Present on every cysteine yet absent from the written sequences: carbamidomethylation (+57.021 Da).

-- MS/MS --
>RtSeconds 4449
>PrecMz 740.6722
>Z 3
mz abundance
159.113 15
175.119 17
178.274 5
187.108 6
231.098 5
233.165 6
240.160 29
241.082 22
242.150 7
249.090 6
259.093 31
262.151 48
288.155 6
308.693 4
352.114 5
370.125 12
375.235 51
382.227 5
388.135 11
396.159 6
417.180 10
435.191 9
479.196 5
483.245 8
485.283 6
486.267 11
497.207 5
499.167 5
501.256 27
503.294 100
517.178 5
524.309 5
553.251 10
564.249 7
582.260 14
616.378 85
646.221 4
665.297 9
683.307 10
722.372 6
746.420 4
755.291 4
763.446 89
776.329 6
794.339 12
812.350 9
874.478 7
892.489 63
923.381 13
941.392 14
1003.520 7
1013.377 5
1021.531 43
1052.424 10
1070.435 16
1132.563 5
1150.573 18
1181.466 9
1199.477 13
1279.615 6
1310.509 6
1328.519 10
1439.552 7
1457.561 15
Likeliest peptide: SVTM[+15.9949]FTEEEEEEFLQLSR
Certainty: confident
Mods: oxidation on M4; Formula: C95H146N22O37S; Calculated monoisotopic mass: 2218.9940 Da; Share of listed intensity explained: 87%; Backbone bonds with an ion: 16 of 17; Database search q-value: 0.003; Specificity: one end was not made by the enzyme
Fragment ions: 159.11 a2, 175.12 y1, 187.11 b2, 231.10 int TE, 241.08 int EE-H2O, 242.15 int LQ, 249.09 int TM[+15.9949], 259.09 int EE, 262.15 y2, 288.16 b3, 308.69 y5++, 370.13 int EEE-H2O, 375.24 y3, 382.23 y6++, 388.14 int EEE, 396.16 int TM[+15.9949]F, 417.18 b4-H2O, 435.19 b4, 485.28 y4-H2O, 486.27 y4-NH3, 497.21 int TM[+15.9949]FT, 503.29 y4, 517.18 int EEEE, 564.25 b5-H2O, 582.26 b5, 616.38 y5, 665.30 b6-H2O, 683.31 b6, 746.42 y6-NH3, 763.45 y6, 794.34 b7-H2O, 812.35 b7, 874.48 y7-H2O, 892.49 y7, 923.38 b8-H2O, 941.39 b8, 1003.52 y8-H2O, 1021.53 y8, 1052.42 b9-H2O, 1070.44 b9, 1132.56 y9-H2O, 1150.57 y9, 1181.47 b10-H2O, 1199.48 b10, 1279.62 y10, 1310.51 b11-H2O, 1328.52 b11, 1439.55 b12-H2O, 1457.56 b12

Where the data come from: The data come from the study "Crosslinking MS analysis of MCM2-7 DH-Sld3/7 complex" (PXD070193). Sample species: Saccharomyces cerevisiae. Experimental condition: run type: fraction series; material: purified MCM2-7 double hexamer-Sld3/Sld7 protein complex; treatment: BS3 crosslinking; dose: 5 mM BS3; extract: tryptic peptides, size exclusion enriched crosslinked peptides; fraction: SEC fraction 8. Digestion was done with trypsin. Measured on Orbitrap Fusion Lumos.